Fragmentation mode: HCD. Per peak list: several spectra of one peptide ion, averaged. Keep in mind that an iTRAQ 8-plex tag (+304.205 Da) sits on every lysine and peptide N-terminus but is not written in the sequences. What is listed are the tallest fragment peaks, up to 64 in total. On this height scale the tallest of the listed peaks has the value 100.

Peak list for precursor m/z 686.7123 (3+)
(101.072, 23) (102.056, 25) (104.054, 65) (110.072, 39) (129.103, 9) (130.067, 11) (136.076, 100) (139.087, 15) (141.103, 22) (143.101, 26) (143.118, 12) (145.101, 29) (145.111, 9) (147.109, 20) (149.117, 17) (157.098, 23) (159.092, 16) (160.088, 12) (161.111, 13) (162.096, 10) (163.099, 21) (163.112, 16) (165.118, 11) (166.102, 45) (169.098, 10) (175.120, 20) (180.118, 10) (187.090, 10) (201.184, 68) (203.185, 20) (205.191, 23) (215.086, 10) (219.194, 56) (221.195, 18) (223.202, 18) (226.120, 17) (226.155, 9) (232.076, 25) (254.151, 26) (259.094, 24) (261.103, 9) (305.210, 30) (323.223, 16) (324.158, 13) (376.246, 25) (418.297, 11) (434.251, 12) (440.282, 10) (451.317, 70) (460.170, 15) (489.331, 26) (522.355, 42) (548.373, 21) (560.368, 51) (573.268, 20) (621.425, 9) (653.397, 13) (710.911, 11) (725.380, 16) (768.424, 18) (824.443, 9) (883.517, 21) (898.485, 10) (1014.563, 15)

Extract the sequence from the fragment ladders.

The precursor ion (m/z 686.7123, charge 3+) has a neutral mass of 2057.115 Da.

y ions in order from the C-terminus, measured from water plus a proton (19.018):
y1 451.317: +432.299 = K(+304.21)
y2 522.355: +71.038 = A
y3 653.397: +131.042 = M
y4 768.424: +115.027 = D
The last y ion falls 1289.70 short of MH+, which corresponds to a stretch of undetermined residues

b ladder, read from the N-terminal end, beginning with a proton (1.007):
b1 376.246: +375.239 = A with the terminal +304.21
b2 489.331: +113.085 = L/I
b3 560.368: +71.037 = A
b 883.517: +323.149 = perhaps H + W (order unknown)
b 1014.563: +131.046 = M

Between the cleavages of b 1014.563 and y 768.424, by the precursor mass: 276.14 = perhaps L/I + Y (order unknown)

Together the steps give ALA<323.149>M<276.14>DMAK, with each open stretch written as its mass. I and L are not distinguished.

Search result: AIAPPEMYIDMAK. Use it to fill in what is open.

PPE weighs 323.148, for the gap of 323.149.
YI weighs 276.147, for the gap of 276.14.
Total: 2057.115 Da calculated, 2057.115 Da from the precursor.

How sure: confident
Matched peaks: E immonium at 102.056, M immonium at 104.054, Y immonium at 136.076, whole tag at 305.210, int(PPE) at 324.158, b1 at 376.246, y1 at 451.317, b2 at 489.331, y2 at 522.355, b3 at 560.368, y3 at 653.397, y4 at 768.424, b6 at 883.517, b7 at 1014.563